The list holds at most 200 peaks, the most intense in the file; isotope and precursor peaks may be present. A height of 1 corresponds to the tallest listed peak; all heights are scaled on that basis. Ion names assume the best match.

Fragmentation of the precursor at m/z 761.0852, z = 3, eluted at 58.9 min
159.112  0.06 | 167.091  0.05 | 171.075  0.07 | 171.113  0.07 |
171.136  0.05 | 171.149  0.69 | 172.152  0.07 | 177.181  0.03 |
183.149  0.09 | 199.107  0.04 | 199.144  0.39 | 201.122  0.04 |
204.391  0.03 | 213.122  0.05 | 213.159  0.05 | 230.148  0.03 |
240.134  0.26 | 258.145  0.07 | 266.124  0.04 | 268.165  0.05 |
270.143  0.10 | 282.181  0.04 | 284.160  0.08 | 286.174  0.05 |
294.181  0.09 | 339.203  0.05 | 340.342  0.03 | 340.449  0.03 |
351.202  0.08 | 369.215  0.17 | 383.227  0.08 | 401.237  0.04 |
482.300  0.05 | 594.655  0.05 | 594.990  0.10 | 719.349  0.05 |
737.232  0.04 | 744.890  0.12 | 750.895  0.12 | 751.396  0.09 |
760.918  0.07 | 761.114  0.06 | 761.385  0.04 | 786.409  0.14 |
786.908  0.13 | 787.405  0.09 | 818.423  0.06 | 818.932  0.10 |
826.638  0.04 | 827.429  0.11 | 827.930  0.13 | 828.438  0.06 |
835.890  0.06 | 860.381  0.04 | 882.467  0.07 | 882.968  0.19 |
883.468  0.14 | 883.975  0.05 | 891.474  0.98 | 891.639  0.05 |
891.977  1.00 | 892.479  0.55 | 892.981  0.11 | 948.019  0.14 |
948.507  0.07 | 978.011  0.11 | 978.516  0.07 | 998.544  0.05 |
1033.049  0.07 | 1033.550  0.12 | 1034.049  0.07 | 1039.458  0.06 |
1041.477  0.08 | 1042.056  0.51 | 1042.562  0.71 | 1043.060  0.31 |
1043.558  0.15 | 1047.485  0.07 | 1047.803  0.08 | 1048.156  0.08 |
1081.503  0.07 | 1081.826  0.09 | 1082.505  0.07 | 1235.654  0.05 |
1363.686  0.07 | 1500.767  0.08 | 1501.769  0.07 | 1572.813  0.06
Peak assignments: 171.149 [a2], 172.152 [a2 isotope], 199.144 [b2], 230.148 [internal KE-CO], 240.134 [internal KE-H2O], 258.145 [internal KE], 266.124 [internal HQ], 268.165 [b3-H2O], 282.181 [internal PIA], 286.174 [b3], 294.181 [y2], 369.215 [b4-H2O], 401.237 [internal VSTL], 482.300 [b5-H2O], 719.349 [internal PIAHQD(+57.02)], 750.895 [y11++], 751.396 [y11++ isotope], 786.409 [y12++], 786.908 [y12++ isotope], 787.405 [y12++ 2nd isotope], 882.467 [y14-H2O++], 882.968 [y14-NH3++], 883.468 [y14-NH3++ isotope], 883.975 [y14-NH3++ 2nd isotope], 891.474 [y14++], 891.977 [y14++ isotope], 892.479 [y14++ 2nd isotope], 892.981 [y14++ 3rd isotope], 948.019 [y15++], 998.544 [y16++], 1033.049 [y17-H2O++], 1033.550 [y17-NH3++], 1034.049 [y17-NH3++ isotope], 1042.056 [y17++], 1042.562 [y17++ isotope], 1043.060 [y17++ 2nd isotope], 1043.558 [y17++ 3rd isotope], 1235.654 [y9], 1500.767 [y11], 1501.769 [y11 isotope]
Potential peptides:
* VVSTLPIAHQD(+57.02)WLRGKEFK - 25%
* VVSTLPIAHQDWLRGKE(+57.02)FK - 25%
* VVSTLPIAHQDWLRGK(+57.02)EFK - 15%
These differ only in where the modification sits.
Precursor neutral mass: 2280.234 Da

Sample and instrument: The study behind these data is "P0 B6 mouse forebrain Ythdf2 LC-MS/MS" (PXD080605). Conditions of this sample: organism: Mus musculus; strain: C57BL/6; material: forebrain; time: postnatal day 0; genotype: wild type; treatment: IgG control pull-down; extract: co-immunoprecipitation, in-gel digest. The protein sample was treated with trypsin for digestion. Mass spectrometer Q Exactive Plus, fragmentation HCD.